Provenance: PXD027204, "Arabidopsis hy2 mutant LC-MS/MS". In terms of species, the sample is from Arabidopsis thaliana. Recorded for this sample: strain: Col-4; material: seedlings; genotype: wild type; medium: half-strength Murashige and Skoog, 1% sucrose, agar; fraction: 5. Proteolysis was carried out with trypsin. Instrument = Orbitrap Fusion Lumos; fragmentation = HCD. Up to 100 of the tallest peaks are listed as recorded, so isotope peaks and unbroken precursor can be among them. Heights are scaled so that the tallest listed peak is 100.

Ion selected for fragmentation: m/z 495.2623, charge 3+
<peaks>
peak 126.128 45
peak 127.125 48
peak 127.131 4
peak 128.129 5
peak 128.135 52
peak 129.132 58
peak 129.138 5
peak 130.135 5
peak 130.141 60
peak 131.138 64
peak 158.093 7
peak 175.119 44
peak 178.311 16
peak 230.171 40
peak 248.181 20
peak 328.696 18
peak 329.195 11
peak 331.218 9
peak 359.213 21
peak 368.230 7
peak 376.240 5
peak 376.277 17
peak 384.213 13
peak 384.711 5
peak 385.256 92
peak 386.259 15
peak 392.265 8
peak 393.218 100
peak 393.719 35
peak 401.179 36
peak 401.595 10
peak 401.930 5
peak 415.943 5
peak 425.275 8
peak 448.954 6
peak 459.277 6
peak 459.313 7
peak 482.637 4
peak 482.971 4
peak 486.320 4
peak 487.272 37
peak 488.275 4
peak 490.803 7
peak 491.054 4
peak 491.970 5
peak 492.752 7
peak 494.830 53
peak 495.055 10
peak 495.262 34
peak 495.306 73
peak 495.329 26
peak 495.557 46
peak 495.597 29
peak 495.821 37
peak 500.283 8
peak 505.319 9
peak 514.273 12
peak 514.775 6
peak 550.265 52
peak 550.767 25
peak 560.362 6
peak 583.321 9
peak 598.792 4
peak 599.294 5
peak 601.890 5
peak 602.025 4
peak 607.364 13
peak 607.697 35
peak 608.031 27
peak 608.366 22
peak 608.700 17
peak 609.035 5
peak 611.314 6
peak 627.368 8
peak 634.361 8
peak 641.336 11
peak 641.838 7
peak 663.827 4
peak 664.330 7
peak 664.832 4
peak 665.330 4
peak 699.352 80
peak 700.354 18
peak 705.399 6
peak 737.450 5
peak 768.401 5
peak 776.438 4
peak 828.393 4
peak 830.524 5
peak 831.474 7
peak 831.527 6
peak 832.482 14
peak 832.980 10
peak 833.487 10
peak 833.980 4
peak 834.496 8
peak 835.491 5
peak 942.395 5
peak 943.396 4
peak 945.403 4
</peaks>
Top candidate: (tmt)-EQPDERDPLR
How sure: 99%
Next best: -
Formula: C59[13C]4H103N18[15N]O22 | Calculated monoisotopic mass: 1482.7630 Da | Precursor error: +1.4 ppm | Explained intensity: 59% | Bond coverage: 8 of 9 | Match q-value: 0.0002
Fragment assignments: 126.128 -> tag reporter; 127.125 -> tag reporter; 127.131 -> tag reporter; 128.129 -> tag reporter; 128.135 -> tag reporter; 129.132 -> tag reporter; 129.138 -> tag reporter; 130.135 -> tag reporter; 130.141 -> tag reporter; 131.138 -> tag reporter; 158.093 -> y1-NH3; 175.119 -> y1; 230.171 -> intact tag; 328.696 -> y5++; 329.195 -> y5++ 13C; 331.218 -> a1; 359.213 -> b1; 368.230 -> y3-NH3; 384.213 -> y6-H2O++; 384.711 -> y6-H2O++ 13C; 385.256 -> y3; 386.259 -> y3 13C; 393.218 -> y6++; 393.719 -> y6++ 13C; 401.179 -> DER internal; 459.277 -> a2; 487.272 -> b2; 488.275 -> b2 13C; 492.752 -> b6++; 495.262 -> precursor+++; 500.283 -> y4; 550.265 -> b7++; 550.767 -> b7++ 13C; 598.792 -> b8++; 599.294 -> b8++ 13C; 699.352 -> b4; 700.354 -> b4 13C; 768.401 -> y6-NH3; 828.393 -> b5